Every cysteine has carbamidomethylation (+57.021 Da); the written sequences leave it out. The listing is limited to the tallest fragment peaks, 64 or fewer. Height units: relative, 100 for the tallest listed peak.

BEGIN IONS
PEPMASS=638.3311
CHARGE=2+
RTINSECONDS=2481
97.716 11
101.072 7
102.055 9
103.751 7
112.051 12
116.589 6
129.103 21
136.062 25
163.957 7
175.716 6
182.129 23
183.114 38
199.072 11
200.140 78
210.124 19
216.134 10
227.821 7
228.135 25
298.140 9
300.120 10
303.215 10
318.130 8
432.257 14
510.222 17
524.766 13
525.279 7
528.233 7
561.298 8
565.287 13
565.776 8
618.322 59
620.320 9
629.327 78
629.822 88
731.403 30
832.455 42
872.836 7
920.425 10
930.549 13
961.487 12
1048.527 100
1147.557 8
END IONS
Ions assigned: 303.215: y2 | 432.257: y3 | 561.298: y4 | 618.322: y5 | 731.403: y6 | 832.455: y7 | 961.487: y8 | 1048.527: y9 | 524.766: y9 2+ | 228.135: b2 | 565.287: b10 2+ | 129.103: y1-H2O | 210.124: b2-H2O | 298.140: b3-NH3 | 528.233: b5-NH3 | 101.072: a1 | 200.140: a2 | 629.327: precursor-H2O 2+ | 629.822: precursor-NH3 2+ | 300.120: SET-H2O internal | 318.130: SET internal | 102.055: immonium E
Likeliest peptide: QVSETLGEERK - high
Mods: none | Molecular formula: C52H90N16O21 | Error: +0.8 ppm | Share of listed intensity explained: 73% | From protein: Adenylosuccinate lyase (purB, Q99SX9) | Organism: Staphylococcus aureus | Observed mass: 1274.648 Da | Order not fixed by the main ion series: Q1-V2

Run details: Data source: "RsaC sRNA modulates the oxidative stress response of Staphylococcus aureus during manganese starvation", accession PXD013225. Species: Staphylococcus aureus. The sample: material: cytoplasmic proteins; method: label-free nanoLC-MS/MS. The protein sample was treated with trypsin for digestion.